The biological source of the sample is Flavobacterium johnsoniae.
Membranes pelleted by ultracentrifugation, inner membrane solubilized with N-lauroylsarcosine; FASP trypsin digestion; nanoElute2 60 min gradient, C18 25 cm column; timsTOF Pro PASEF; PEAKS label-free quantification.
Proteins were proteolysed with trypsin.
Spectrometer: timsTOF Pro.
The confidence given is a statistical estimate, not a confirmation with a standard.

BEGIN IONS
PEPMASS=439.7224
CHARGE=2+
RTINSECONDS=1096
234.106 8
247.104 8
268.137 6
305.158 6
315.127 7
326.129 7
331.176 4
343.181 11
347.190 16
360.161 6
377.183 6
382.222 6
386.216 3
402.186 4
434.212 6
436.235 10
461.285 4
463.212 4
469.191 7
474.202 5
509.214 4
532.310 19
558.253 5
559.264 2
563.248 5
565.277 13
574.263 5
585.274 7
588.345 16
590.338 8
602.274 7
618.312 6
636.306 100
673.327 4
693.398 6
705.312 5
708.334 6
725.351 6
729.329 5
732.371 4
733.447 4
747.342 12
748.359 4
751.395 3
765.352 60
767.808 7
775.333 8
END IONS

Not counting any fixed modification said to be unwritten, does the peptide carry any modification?
No reportable modification.

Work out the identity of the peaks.
305.158 y2-NH3
436.235 y3
565.277 y4
636.306 y5
747.342 y6-H2O
765.352 y6

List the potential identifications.
IEAENFR
Match confidence: 0.98

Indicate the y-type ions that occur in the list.
y3, y4, y5 and y6.

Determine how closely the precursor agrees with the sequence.
The mass error is +1.0 ppm, as the calculated m/z is 439.7220.

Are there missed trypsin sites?
No site was missed.